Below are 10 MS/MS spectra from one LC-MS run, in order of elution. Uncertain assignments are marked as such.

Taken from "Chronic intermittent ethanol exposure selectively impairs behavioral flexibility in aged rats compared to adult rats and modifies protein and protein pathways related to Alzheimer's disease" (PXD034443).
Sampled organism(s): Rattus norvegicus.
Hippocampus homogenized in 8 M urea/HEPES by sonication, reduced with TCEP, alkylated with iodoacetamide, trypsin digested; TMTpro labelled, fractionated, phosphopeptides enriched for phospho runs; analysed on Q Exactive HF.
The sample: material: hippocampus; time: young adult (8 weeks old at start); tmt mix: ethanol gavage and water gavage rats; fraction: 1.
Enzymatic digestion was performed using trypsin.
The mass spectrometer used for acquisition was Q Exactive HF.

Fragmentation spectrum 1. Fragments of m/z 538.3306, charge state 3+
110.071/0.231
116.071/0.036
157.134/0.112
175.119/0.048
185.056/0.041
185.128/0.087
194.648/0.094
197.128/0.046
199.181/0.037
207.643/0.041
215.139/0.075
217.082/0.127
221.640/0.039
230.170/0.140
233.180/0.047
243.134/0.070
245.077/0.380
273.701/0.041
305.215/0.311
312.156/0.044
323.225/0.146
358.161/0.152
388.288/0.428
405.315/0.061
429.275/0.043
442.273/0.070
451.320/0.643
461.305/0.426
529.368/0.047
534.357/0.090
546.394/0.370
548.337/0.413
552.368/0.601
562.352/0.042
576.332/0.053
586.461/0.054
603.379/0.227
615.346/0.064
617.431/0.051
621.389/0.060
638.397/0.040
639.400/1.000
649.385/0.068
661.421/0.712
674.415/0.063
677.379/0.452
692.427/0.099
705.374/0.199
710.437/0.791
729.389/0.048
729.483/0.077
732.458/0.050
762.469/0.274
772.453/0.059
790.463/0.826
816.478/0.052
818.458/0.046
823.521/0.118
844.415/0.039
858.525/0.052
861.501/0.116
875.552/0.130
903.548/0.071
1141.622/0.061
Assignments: 451.320: y1; 552.368: y2; 639.400: y3; 710.437: y4; 823.521: y5; 546.394: b2; 273.701: b2(2+); 661.421: b3; 790.463: b4; 903.548: b5; 534.357: y2-H2O; 621.389: y3-H2O; 692.427: y4-H2O; 529.368: b2-NH3; 772.453: b4-H2O; 762.469: a4; 875.552: a5; 157.134: internal-LA-CO; 185.128: internal-LA; 215.139: internal-EL-CO; 217.082: internal-DE-CO; 243.134: internal-EL; 245.077: internal-DE; 358.161: internal-DEL; 548.337: internal-K[+304.2071]D; 677.379: internal-K[+304.2071]DE; 305.215: intact tag
First choice: LK[+304.2071]DELASTK[+304.2071]
P(correct): 0.99
Lower-ranked matches: -
Elemental formula: C59[13C]14H127N13[15N]4O22 | Matched intensity: 70% | Backbone bonds with an ion: 7 of 8 | Source protein: B-cell receptor-associated protein (Bcap31, A0A0G2JXK2)

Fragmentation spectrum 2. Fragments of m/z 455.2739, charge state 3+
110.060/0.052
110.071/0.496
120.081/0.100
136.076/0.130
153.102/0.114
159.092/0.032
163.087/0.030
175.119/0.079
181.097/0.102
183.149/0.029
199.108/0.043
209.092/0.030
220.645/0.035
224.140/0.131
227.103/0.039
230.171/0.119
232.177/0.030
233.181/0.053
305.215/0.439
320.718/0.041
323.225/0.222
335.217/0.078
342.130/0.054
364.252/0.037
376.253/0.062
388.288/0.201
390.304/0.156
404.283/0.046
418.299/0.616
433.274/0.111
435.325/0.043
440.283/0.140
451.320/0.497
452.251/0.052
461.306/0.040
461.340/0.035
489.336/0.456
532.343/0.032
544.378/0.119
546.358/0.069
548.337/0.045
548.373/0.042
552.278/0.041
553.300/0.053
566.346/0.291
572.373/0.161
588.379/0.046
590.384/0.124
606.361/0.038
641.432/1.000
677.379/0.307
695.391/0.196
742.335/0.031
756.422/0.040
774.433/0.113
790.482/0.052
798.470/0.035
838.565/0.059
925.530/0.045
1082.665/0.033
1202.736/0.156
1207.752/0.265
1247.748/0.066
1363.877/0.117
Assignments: none
First choice: not identified

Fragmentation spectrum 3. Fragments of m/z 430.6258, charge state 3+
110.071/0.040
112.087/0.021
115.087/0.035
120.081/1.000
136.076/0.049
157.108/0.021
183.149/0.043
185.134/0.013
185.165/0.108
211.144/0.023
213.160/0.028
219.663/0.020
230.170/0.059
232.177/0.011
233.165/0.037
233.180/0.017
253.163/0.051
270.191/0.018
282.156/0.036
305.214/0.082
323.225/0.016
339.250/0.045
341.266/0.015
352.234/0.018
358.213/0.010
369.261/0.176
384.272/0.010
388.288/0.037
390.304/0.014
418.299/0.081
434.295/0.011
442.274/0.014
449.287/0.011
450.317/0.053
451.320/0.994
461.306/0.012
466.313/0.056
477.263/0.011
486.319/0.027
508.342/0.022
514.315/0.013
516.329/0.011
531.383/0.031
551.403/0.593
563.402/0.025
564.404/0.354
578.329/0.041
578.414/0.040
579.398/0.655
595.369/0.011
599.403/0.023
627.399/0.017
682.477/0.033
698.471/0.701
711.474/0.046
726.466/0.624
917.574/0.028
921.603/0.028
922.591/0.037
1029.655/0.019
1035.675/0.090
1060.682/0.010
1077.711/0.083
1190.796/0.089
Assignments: 451.320: y1; 564.404: y2; 711.474: y3; 921.603: y5; 461.306: y5(2+); 1077.711: y6; 1190.796: y7; 213.160: b2; 369.261: b3; 185.134: b3(2+); 466.313: b4; 579.398: b5; 726.466: b6; 434.295: y1-NH3; 1060.682: y6-NH3; 352.234: b3-NH3; 449.287: b4-NH3; 185.165: a2; 341.266: a3; 551.403: a5; 698.471: a6; 183.149: internal-PI-CO; 211.144: internal-PI; 270.191: internal-IR; 358.213: internal-PIF; 514.315: internal-RPIF; 112.087: imm(R-NH3); 120.081: imm(F); 305.214: intact tag
First choice: VIRPIFLK[+304.2071]
P(correct): 0.90
Lower-ranked matches: VIRPLFLK[+304.2071] - 0.10
Elemental formula: C57[13C]7H109N13[15N]2O12 | Matched intensity: 84% | Backbone bonds with an ion: 7 of 7

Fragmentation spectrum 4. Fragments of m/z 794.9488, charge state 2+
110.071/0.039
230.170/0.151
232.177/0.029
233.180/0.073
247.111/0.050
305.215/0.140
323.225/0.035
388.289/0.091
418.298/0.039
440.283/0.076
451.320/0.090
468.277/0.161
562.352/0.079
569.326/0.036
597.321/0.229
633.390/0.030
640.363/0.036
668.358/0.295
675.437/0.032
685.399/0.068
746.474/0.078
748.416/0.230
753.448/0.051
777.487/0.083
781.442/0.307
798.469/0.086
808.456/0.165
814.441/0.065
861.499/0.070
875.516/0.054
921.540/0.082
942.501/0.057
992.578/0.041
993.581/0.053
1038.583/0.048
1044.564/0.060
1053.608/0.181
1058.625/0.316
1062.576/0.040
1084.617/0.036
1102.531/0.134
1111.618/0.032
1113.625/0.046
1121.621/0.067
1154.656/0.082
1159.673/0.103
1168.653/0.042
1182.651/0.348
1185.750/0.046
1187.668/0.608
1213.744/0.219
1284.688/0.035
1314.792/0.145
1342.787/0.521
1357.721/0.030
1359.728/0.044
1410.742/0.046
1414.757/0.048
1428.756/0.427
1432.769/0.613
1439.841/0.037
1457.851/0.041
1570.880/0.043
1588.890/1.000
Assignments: 247.111: y2; 808.456: y4; 921.540: y5; 992.578: y6; 1121.621: y7; 468.277: b1; 597.321: b2; 668.358: b3; 781.442: b4; 1213.744: b5; 1342.787: b6; 1439.841: b7; 440.283: a1; 569.326: a2; 640.363: a3; 753.448: a4; 1185.750: a5; 1314.792: a6; 1588.890: p; 675.437: internal-LK[+304.2071]E; 746.474: internal-EALK[+304.2071]; 305.215: intact tag
First choice: [+304.2071]-YEALK[+304.2071]EPM
P(correct): 0.99
Lower-ranked matches: -
Elemental formula: C60[13C]14H119N11[15N]4O20S | Matched intensity: 44% | Backbone bonds with an ion: 7 of 7 | Peptide ends: one end was not made by the enzyme

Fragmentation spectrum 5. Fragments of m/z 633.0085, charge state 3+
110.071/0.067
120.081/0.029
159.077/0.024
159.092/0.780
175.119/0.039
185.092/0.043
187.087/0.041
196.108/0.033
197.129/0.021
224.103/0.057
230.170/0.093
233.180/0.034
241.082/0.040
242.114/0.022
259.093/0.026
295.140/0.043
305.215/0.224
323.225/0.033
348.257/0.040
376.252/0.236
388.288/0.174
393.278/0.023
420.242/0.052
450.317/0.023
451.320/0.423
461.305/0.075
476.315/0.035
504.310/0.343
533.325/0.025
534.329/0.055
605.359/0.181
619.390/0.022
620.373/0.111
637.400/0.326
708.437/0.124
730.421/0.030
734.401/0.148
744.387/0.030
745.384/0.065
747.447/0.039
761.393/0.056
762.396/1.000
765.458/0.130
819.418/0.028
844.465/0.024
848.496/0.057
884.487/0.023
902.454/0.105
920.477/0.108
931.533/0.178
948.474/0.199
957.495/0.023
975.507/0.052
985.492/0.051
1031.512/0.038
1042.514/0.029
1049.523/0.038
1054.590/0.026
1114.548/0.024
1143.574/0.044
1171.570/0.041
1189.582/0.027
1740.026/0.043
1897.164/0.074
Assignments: 451.320: y1; 637.400: y2; 708.437: y3; 765.458: y4; 848.496: y5; 761.393: y10(2+); 376.252: b1; 504.310: b2; 762.396: b4; 948.474: b5; 1049.523: b6; 1189.582: b8; 619.390: y2-H2O; 620.373: y2-NH3; 747.447: y4-H2O; 931.533: y6-H2O; 744.387: b4-H2O; 1031.512: b6-H2O; 1114.548: b7-H2O; 1171.570: b8-H2O; 348.257: a1; 476.315: a2; 605.359: a3; 734.401: a4; 920.477: a5; 185.092: internal-TT[-18.0106]; 224.103: internal-TT[-18.0106]G-H2O; 241.082: internal-EE-H2O; 242.114: internal-TT[-18.0106]G; 259.093: internal-EE; 159.092: imm(W); 305.215: intact tag
First choice: [+304.2071]-AQEEWTT[-18.0106]GAWK[+304.2071]
P(correct): 0.90
Lower-ranked matches: -
Elemental formula: C75[13C]14H131N17[15N]4O24 | Matched intensity: 77% | Backbone bonds with an ion: 9 of 10 | Source protein: Secretory carrier-associated membrane protein 5 (Scamp5, Q9JKE3)

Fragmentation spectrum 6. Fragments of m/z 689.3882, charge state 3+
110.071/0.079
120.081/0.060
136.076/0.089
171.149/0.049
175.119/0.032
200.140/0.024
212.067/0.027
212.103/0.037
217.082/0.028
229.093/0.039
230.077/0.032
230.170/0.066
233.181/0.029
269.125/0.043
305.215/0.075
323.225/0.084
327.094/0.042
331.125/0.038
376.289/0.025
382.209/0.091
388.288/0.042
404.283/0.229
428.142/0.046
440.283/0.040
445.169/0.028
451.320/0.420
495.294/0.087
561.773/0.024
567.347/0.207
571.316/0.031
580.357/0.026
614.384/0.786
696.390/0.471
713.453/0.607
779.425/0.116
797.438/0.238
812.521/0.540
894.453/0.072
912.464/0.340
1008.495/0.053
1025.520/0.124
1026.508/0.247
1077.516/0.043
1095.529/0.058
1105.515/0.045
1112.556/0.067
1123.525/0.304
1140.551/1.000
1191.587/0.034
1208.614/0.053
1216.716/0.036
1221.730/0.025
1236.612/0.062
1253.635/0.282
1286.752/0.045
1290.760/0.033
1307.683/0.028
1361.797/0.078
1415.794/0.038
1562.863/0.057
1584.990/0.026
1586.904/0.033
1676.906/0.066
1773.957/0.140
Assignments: 451.320: y1; 614.384: y2; 713.453: y3; 812.521: y4; 404.283: b1; 567.347: b2; 696.390: b3; 797.438: b4; 912.464: b5; 1026.508: b6; 1140.551: b7; 1253.635: b8; 779.425: b4-H2O; 894.453: b5-H2O; 1008.495: b6-H2O; 1123.525: b7-NH3; 1236.612: b8-NH3; 376.289: a1; 1112.556: a7; 217.082: internal-TD; 229.093: internal-NN; 230.077: internal-DN; 331.125: internal-TDN; 445.169: internal-TDNN; 136.076: imm(Y); 305.215: intact tag
First choice: [+304.2071]-VYETDNNIVVYK[+304.2071] picked at isotope +1
P(correct): 0.99
Lower-ranked matches: -
Elemental formula: C82[13C]14H151N17[15N]4O28 | Matched intensity: 77% | Backbone bonds with an ion: 11 of 11 | Source protein: 6-pyruvoyl tetrahydrobiopterin synthase (Pts, P27213)

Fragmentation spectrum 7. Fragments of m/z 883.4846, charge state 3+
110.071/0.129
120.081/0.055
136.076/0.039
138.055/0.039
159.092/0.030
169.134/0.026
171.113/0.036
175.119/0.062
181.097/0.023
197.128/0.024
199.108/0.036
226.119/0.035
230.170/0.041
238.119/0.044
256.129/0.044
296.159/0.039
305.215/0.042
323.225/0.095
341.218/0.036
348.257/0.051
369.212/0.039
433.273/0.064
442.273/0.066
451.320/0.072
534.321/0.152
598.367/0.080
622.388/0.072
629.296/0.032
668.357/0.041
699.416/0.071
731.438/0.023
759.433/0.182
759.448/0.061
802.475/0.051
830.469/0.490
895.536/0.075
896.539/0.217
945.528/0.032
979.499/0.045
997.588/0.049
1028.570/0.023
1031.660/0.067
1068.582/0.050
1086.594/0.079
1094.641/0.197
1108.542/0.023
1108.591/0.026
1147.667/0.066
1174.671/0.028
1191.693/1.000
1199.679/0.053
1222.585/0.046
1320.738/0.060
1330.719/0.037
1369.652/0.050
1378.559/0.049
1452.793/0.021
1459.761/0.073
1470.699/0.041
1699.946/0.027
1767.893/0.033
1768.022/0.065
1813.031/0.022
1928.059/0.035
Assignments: 175.119: y1; 598.367: y5; 699.416: y6; 895.536: y8; 1108.591: y21(2+); 433.273: b1; 534.321: b2; 759.433: b4; 830.469: b5; 1028.570: b7; 731.438: a4; 802.475: a5; 238.119: internal-PTG-H2O; 256.129: internal-PTG; 296.159: internal-PPT; 369.212: internal-PTGL; 629.296: internal-PTGLME; 305.215: intact tag
First choice: [+304.2071]-QTPQAPTGLMEPPTPVTPVVQR
P(correct): 0.90
Lower-ranked matches: -
Elemental formula: C111[13C]7H195N29[15N]2O35S | Matched intensity: 31% | Backbone bonds with an ion: 9 of 21 | Source protein: Synapsin-3 (Syn3, O70441)

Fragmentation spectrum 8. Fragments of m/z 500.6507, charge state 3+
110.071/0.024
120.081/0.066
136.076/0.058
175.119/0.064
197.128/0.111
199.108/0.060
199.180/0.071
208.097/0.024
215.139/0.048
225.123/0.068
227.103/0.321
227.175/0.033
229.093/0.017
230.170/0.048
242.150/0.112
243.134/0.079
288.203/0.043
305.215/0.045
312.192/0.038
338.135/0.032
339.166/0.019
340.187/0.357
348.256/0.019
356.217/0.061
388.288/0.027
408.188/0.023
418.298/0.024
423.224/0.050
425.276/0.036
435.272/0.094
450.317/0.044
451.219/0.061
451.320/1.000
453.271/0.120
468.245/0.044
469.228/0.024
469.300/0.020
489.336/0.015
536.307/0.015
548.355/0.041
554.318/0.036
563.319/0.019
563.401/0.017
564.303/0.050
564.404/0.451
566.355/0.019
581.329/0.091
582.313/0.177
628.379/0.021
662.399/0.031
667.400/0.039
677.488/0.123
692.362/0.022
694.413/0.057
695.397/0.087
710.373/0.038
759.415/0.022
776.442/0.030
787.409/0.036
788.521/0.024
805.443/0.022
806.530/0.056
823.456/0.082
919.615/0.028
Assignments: 451.320: y1; 564.404: y2; 677.488: y3; 806.530: y4; 919.615: y5; 242.150: b2; 468.245: b4; 581.329: b5; 694.413: b6; 823.456: b7; 788.521: y4-H2O; 225.123: b2-NH3; 451.219: b4-NH3; 563.319: b5-H2O; 564.303: b5-NH3; 805.443: b7-H2O; 199.108: internal-PE-CO; 199.180: internal-IL-CO; 215.139: internal-EI-CO; 227.103: internal-PE; 227.175: internal-IL; 243.134: internal-EI; 340.187: internal-PEI; 356.217: internal-EIL; 453.271: internal-PEIL; 469.300: internal-ILEL; 582.313: internal-PEILE; 695.397: internal-PEILEL; 305.215: intact tag
First choice: IQPEILELIK[+304.2071]
P(correct): 0.99
Lower-ranked matches: -
Elemental formula: C64[13C]7H123N13[15N]2O19 | Matched intensity: 75% | Backbone bonds with an ion: 7 of 9

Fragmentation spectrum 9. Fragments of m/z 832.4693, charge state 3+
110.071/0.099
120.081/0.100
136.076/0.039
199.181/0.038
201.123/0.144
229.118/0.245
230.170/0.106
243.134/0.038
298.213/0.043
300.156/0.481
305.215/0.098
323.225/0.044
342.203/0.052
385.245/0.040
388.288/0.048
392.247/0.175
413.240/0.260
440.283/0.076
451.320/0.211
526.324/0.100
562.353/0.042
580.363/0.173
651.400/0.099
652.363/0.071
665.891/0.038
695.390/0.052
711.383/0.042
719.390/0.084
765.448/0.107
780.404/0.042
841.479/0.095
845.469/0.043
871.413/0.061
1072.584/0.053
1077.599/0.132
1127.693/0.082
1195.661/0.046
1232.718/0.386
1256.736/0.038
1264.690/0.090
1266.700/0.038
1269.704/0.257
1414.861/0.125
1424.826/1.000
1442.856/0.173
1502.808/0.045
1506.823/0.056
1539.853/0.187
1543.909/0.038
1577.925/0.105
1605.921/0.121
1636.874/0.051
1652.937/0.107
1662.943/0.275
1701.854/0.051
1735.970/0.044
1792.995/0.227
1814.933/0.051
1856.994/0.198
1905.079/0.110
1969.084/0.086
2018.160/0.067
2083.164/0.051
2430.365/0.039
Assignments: 451.320: y1; 580.363: y2; 695.390: y3; 1127.693: y4; 1256.736: y5; 1424.826: y7; 1539.853: y8; 1652.937: y9; 1856.994: y11; 2083.164: y13; 229.118: b2; 300.156: b3; 413.240: b4; 526.324: b5; 562.353: y2-H2O; 1735.970: y10-CH4SO; 1792.995: y11-CH4SO; 201.123: a2; 385.245: a4; 298.213: internal-LAI; 845.469: internal-PAEK[+304.2071]D; 305.215: intact tag
First choice: DLAILLGM[+15.9949]LDPAEK[+304.2071]DEK[+304.2071]
P(correct): 0.99
Lower-ranked matches: -
Elemental formula: C98[13C]14H189N21[15N]4O35S | Matched intensity: 50% | Backbone bonds with an ion: 13 of 16 | Source protein: Peroxiredoxin-6 (Prdx6, O35244)

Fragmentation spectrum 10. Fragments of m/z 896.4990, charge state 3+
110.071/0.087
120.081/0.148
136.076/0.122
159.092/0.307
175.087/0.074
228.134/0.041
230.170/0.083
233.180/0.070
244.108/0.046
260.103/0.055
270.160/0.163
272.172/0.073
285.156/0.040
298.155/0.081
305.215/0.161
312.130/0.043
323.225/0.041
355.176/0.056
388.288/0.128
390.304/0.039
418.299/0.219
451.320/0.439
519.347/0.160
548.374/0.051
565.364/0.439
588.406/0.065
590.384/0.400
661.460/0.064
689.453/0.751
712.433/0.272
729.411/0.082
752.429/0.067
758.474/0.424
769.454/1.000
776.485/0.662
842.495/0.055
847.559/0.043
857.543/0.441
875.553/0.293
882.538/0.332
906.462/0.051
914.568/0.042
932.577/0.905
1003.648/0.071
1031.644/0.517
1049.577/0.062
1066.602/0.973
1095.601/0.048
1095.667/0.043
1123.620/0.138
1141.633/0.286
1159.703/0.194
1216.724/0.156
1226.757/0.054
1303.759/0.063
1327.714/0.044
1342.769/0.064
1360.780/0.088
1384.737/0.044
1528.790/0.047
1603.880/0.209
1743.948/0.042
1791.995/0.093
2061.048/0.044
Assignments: 451.320: y1; 565.364: y2; 712.433: y3; 769.454: y4; 882.538: y5; 1141.633: y7; 1327.714: y8; 1384.737: y9; 1528.790: y11; 418.299: b1; 519.347: b2; 590.384: b3; 689.453: b4; 776.485: b5; 875.553: b6; 932.577: b7; 1031.644: b8; 1159.703: b9; 1216.724: b10; 1303.759: b11; 1360.780: b12; 1603.880: b14; 752.429: y4-NH3; 758.474: b5-H2O; 857.543: b6-H2O; 914.568: b7-H2O; 1342.769: b12-H2O; 390.304: a1; 661.460: a4; 847.559: a6; 1003.648: a8; 228.134: internal-VQ; 244.108: internal-GW; 260.103: internal-GW[+15.9949]; 285.156: internal-GVQ; 120.081: imm(F); 159.092: imm(W); 305.215: intact tag
First choice: [+304.2071]-LTAVSVGVQGSGWGW[+15.9949]LGFNK[+304.2071]
P(correct): 0.90
Lower-ranked matches: -
Elemental formula: C112[13C]14H193N27[15N]4O33 | Matched intensity: 77% | Backbone bonds with an ion: 19 of 19 | Source protein: Superoxide dismutase [Mn], mitochondrial (Sod2, P07895)